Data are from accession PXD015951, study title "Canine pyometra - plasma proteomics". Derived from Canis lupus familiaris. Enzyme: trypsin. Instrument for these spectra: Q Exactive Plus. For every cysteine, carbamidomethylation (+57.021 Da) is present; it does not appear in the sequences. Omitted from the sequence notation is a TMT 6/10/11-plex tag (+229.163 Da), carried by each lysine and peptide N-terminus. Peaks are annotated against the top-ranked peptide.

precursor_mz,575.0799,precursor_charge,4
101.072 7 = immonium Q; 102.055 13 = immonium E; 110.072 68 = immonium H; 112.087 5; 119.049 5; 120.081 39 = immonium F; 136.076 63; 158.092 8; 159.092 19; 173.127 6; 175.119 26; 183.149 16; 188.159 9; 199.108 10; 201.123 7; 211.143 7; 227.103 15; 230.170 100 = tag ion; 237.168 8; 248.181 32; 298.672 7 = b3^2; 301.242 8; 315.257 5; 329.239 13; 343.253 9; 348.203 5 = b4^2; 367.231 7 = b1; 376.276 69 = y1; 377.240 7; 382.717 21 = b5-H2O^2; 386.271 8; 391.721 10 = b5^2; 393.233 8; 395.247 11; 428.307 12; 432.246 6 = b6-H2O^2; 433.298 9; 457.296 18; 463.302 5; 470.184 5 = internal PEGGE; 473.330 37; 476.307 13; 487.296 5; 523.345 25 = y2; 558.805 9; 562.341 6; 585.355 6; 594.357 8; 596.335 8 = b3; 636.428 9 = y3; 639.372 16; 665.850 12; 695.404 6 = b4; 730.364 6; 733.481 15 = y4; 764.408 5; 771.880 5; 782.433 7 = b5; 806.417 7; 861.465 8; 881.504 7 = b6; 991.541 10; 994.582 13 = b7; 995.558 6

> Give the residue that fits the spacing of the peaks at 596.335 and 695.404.
The difference is 99.069, which corresponds to valine (V), residue mass 99.068.

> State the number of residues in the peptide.
Length: 17 residues.

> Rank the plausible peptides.
HTQVSVLPEGGETPLFK
Assignment confidence: very strong, 99%